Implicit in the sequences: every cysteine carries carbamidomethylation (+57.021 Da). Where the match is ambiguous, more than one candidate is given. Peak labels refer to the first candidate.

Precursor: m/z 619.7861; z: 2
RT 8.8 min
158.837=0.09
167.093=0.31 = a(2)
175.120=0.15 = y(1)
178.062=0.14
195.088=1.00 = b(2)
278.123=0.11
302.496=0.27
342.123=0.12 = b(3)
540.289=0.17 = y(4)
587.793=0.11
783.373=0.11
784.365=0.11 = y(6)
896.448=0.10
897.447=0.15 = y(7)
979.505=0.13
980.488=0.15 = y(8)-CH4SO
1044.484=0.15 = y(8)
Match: GHM[Oxidation]LEN[Deamidated]HVER (95%)
Formula: C50H79N17O18S; Bond coverage: 5 of 9; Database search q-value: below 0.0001; Protein: Inter-alpha-trypsin inhibitor heavy chain H1 (ITIH1, P19827); Position in protein: 555-564; Protein's organism: Homo sapiens; Residues whose order the peaks leave open: G1-H2, E5-N6, H7-E9

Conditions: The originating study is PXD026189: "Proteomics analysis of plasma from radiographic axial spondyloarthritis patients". The sample under study is from Homo sapiens. Sample details: material: depleted plasma; treatment: adalimumab; clinical group: axial spondyloarthritis, responder. Digestion: trypsin. MS used: Q Exactive HF.